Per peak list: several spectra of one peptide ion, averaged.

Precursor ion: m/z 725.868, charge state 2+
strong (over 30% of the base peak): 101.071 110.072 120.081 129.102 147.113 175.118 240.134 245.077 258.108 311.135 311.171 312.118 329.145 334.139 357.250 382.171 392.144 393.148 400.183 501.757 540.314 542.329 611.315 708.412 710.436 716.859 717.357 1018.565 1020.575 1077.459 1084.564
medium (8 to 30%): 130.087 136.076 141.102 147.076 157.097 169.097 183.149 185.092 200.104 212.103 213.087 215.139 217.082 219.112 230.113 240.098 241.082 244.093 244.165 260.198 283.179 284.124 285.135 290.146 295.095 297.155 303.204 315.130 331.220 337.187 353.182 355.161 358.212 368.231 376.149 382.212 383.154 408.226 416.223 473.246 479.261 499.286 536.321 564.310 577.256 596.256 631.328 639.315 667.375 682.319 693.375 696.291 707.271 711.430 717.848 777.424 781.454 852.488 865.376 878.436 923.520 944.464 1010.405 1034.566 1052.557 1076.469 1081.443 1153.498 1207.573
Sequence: QTHGDQGLAADPIK, probability 0.90
PTMs: none
Chemical formula: C61H99N19O22
Calculated monoisotopic mass: 1449.7212 Da
Bonds covered: 5 of 13
From protein: Glutamate synthase [NADPH] large chain (gltB, P09831)
Stretches of unproven order: Q1-T2, G4-D11
Explained peaks: 147.113: y1 +K, 260.198: y2 +I, 357.250: y3 +P, 1084.564: y11, 611.315: y12^2 +H, 230.113: b2 +QT, 129.102: y1-H2O, 130.087: y1-NH3, 212.103: b2-H2O, 213.087: b2-NH3, 707.271: b7-NH3, 1076.469: b11-H2O, 1077.459: b11-NH3, 101.071: a1, 716.859: parent-H2O^2, 717.357: parent-NH3^2, 258.108: int(AAD), 284.124: int(ADP), 355.161: int(AADP), 110.072: Imm-H, 717.848: parent-NH3^2 iso1

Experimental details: This sample is of Escherichia coli origin. Spectra were acquired by HCD fragmentation.